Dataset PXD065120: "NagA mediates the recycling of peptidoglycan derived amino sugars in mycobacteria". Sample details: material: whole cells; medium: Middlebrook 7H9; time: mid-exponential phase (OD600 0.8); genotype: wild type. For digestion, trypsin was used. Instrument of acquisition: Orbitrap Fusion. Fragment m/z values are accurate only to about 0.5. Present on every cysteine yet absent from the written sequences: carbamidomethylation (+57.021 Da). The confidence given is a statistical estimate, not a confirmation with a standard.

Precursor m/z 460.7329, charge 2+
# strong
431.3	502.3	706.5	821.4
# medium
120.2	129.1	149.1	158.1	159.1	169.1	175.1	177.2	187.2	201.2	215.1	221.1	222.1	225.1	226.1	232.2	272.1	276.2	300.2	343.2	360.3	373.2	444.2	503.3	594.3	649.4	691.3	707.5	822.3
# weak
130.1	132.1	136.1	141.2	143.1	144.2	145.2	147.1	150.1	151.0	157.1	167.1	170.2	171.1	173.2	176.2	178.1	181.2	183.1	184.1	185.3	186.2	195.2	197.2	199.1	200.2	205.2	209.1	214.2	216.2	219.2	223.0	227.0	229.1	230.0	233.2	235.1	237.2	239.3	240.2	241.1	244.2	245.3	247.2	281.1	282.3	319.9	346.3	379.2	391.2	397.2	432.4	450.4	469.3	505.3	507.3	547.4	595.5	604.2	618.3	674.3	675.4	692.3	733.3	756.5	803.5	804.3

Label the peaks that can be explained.
120.2 immonium F, 157.1 y1-H2O, 158.1 y1-NH3, 175.1 y1, 187.2 a2, 215.1 b2, 244.2 a3, 272.1 b3, 343.2 y3-NH3, 360.3 y3, 391.2 a4, 431.3 y4, 432.4 y4 iso1, 502.3 y5, 503.3 y5 iso1, 649.4 y6, 706.5 y7, 707.5 y7 iso1, 821.4 y8, 822.3 y8 iso1

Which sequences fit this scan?
VDGFAAANR
Est. probability: 0.99

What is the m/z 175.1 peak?
m/z 175.1 is labelled y1, which refers to the last residue (R), charge 1+.

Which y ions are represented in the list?
y1, y3, y4, y5, y6, y7 and y8.

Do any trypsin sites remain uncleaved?
The peptide contains none.